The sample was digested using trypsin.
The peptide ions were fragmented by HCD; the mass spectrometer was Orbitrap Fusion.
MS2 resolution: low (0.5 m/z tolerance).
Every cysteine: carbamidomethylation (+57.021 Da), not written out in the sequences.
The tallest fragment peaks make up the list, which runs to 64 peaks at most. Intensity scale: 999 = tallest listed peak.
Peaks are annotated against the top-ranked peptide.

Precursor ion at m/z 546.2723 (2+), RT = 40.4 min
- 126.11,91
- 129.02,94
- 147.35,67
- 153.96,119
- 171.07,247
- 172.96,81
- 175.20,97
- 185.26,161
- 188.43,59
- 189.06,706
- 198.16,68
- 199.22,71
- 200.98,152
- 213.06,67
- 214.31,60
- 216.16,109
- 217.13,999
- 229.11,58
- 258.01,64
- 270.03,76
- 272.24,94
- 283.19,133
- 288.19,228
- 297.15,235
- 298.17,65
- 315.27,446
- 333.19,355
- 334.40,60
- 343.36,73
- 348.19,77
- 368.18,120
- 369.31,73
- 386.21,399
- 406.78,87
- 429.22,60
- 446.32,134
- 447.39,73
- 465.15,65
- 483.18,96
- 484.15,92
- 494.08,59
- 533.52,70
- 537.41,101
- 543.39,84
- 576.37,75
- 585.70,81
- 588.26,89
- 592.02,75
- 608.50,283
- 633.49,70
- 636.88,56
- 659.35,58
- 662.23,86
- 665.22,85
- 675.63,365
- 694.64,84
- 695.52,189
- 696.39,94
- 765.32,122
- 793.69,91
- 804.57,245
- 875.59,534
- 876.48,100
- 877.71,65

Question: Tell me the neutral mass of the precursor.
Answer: By the relation M = (m/z − 1.00728) × 2, M is 1090.530 Da.

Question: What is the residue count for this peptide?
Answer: Length: 10 residues.

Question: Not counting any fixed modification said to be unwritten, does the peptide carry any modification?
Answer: None.

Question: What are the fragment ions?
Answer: y1 = 147.35 | a2 = 189.06 | b2-18 = 199.22 | b2 = 217.13 | b3-18 = 270.03 | b3 = 288.19 | y2-18 = 315.27 | y2 = 333.19 | y3 = 446.32 | prec-18^2+ = 537.41 | y5 = 588.26 | y6 = 675.63 | y7 = 804.57 | y8 = 875.59 | y8 isotope = 876.48

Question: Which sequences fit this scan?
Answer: SEAESAAIWK (prob. 0.99)

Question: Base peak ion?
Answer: For m/z 217.13, the assignment is b2: the first 2 residues (SE), charge 1+.

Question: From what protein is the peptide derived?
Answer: FAD-binding protein (KEC54_04615, A0AAX3WHC2), residues 324 to 333; the same sequence is also encoded elsewhere (other genes: 2).

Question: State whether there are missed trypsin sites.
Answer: No, none.

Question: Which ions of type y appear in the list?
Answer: y1, y2, y3, y5, y6, y7 and y8.